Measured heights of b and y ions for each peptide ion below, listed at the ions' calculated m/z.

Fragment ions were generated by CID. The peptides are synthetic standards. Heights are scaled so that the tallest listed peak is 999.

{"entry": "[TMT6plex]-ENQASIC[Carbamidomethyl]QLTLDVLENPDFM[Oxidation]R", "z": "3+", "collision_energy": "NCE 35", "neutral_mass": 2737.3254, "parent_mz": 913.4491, "mz_array": [322.154, 359.213, 398.176, 462.698, 469.223, 473.256, 568.774, 584.250, 601.314, 626.287, 672.351, 681.302, 733.353, 759.383, 789.895, 795.345, 853.925, 872.468, 924.388, 933.940, 990.482, 1032.498, 1033.998, 1037.472, 1069.516, 1133.546, 1136.541, 1160.557, 1190.567, 1251.567, 1273.641, 1364.651, 1374.688, 1465.699, 1487.773, 1578.783, 1602.799, 1701.868, 1814.952], "intensity_array": [41, 21, 10, 10, 41, 62, 10, 51, 82, 21, 216, 752, 21, 124, 51, 999, 144, 463, 371, 21, 51, 144, 62, 360, 41, 21, 124, 144, 31, 124, 278, 41, 82, 21, 144, 10, 51, 31, 10], "label": ["y2", "b1", "y6^2", "y7^2", "y3", "b2", "y9^2", "y4", "b3", "y10^2", "b4", "y5", "y12^2", "b5", "y13^2", "y6", "y14^2", "b6", "y7", "y15^2", "y16^2", "b7", "y17^2", "y8", "y18^2", "y19^2", "y9", "b8", "y20^2", "y10", "b9", "y11", "b10", "y12", "b11", "y13", "b12", "b13", "b14"]}

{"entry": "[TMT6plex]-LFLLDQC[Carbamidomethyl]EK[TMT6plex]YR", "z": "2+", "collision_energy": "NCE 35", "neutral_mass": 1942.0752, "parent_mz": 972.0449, "mz_array": [338.182, 343.254, 490.323, 492.760, 556.790, 603.407, 614.303, 670.845, 695.440, 716.491, 727.387, 800.921, 803.457, 824.483, 831.518, 884.989, 959.576, 984.513, 1112.572, 1119.607, 1227.599, 1248.650, 1340.683, 1453.767, 1600.835, 1605.907, 1768.971], "intensity_array": [10, 120, 210, 10, 130, 210, 20, 10, 190, 170, 20, 70, 40, 50, 999, 130, 30, 70, 769, 30, 220, 110, 190, 130, 170, 30, 80], "label": ["y2", "b1", "b2", "y5^2", "y6^2", "b3", "y7^2", "y8^2", "y3", "b4", "y9^2", "y10^2", "b9^2", "y4", "b5", "b10^2", "b6", "y5", "y6", "b7", "y7", "b8", "y8", "y9", "y10", "b9", "b10"]}

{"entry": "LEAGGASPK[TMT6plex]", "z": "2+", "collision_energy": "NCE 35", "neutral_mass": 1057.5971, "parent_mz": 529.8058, "mz_array": [243.134, 314.171, 316.202, 344.713, 371.193, 373.224, 376.276, 408.742, 428.214, 473.328, 499.251, 560.361, 586.283, 631.398, 683.336, 688.419, 745.441, 816.478], "intensity_array": [110, 50, 20, 50, 80, 40, 160, 310, 50, 999, 390, 559, 310, 90, 10, 80, 180, 70], "label": ["b2", "b3", "y4^2", "y5^2", "b4", "y6^2", "y1", "y7^2", "b5", "y2", "b6", "y3", "b7", "y4", "b8", "y5", "y6", "y7"]}

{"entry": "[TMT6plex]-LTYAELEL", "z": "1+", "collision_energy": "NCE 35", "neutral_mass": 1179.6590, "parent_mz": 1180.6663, "mz_array": [343.254, 444.302, 607.365, 678.402, 807.445, 838.419, 920.529, 1049.572], "intensity_array": [60, 170, 270, 380, 999, 50, 579, 500], "label": ["b1", "b2", "b3", "b4", "b5", "y7", "b6", "b7"]}

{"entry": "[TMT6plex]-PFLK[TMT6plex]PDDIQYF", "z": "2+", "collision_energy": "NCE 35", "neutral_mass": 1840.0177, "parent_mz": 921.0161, "mz_array": [329.150, 457.208, 474.291, 570.292, 578.860, 587.375, 627.832, 636.374, 684.374, 685.319, 692.916, 756.945, 757.908, 838.477, 897.399, 944.633, 1156.713, 1254.657, 1271.740, 1367.741, 1384.824, 1512.883, 1514.809], "intensity_array": [10, 10, 50, 20, 519, 100, 20, 999, 10, 20, 170, 769, 270, 789, 100, 200, 40, 60, 60, 20, 30, 10, 10], "label": ["y2", "y3", "b2", "y4", "b6^2", "b3", "y8^2", "b7^2", "y9^2", "y5", "b8^2", "b9^2", "y10^2", "b10^2", "y7", "b4", "b6", "y8", "b7", "y9", "b8", "b9", "y10"]}

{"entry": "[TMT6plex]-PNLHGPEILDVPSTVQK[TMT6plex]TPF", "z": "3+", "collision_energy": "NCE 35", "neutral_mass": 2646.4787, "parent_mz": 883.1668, "mz_array": [263.139, 364.187, 487.766, 544.309, 554.350, 600.851, 617.356, 658.364, 666.890, 691.409, 707.898, 721.445, 724.403, 748.430, 756.425, 799.941, 837.487, 849.503, 850.464, 899.999, 948.572, 964.028, 974.526, 1047.575, 1049.619, 1136.651, 1142.657, 1193.181, 1200.694, 1233.704, 1315.721, 1332.772, 1414.789, 1447.799], "intensity_array": [20, 20, 50, 121, 20, 91, 262, 959, 30, 71, 999, 71, 20, 20, 71, 81, 10, 161, 172, 40, 61, 91, 10, 10, 40, 30, 141, 232, 10, 414, 30, 50, 182, 30], "label": ["y2", "y3", "b7^2", "b8^2", "b3", "b9^2", "y9^2", "b10^2", "y10^2", "b4", "b11^2", "y4", "y11^2", "b5", "b12^2", "b13^2", "y13^2", "y5", "b14^2", "b15^2", "y6", "b16^2", "b7", "y17^2", "y7", "y8", "b17^2", "b18^2", "b9", "y9", "b10", "y10", "b11", "y11"]}

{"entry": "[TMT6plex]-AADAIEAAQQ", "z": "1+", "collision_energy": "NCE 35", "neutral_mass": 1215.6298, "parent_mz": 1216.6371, "mz_array": [372.244, 487.271, 558.308, 671.393, 800.435, 871.472, 942.509, 1070.568], "intensity_array": [40, 659, 390, 519, 919, 999, 949, 929], "label": ["b2", "b3", "b4", "b5", "b6", "b7", "b8", "b9"]}

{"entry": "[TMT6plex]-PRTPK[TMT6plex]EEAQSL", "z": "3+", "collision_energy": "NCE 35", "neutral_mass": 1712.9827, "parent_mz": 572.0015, "mz_array": [219.134, 242.166, 292.690, 347.193, 418.230, 483.324, 517.290, 519.845, 547.272, 565.816, 584.372, 648.887, 676.315, 684.406, 748.435, 791.951], "intensity_array": [125, 83, 62, 42, 42, 42, 104, 541, 42, 416, 270, 374, 270, 395, 999, 208], "label": ["y2", "b2^2", "b3^2", "y3", "y4", "b2", "y7^2", "b5^2", "y5", "y8^2", "b3", "b7^2", "y6", "b8^2", "b9^2", "b10^2"]}